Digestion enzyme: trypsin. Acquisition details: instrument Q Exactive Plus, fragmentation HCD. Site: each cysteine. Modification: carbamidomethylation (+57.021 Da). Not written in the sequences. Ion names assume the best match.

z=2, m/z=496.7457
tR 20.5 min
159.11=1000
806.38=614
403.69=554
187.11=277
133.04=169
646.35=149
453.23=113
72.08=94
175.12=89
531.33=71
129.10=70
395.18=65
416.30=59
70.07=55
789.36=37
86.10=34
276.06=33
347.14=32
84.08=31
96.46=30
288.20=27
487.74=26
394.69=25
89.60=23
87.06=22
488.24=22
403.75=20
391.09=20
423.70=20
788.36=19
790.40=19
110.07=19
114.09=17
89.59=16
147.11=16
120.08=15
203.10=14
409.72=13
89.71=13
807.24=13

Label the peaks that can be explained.
175.12 → y1 +R
288.20 → y2 +L
416.30 → y3 +K
531.33 → y4 +D
646.35 → y5 +D
806.38 → y6 +C
403.69 → y6++
453.23 → y7++ +V
187.11 → b2 +SV
347.14 → b3 +C
789.36 → y6-NH3
394.69 → y6-H2O++
395.18 → y6-NH3++
159.11 → a2
487.74 → prec-H2O++
488.24 → prec-NH3++
276.06 → internal CD
391.09 → internal CDD
72.08 → imm V
84.08 → imm K-NH3
86.10 → imm L/I
133.04 → imm C(cam)

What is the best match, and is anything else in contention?
SVCDDKLR 99%

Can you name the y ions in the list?
y1, y2, y3, y4, y5, y6 and y7.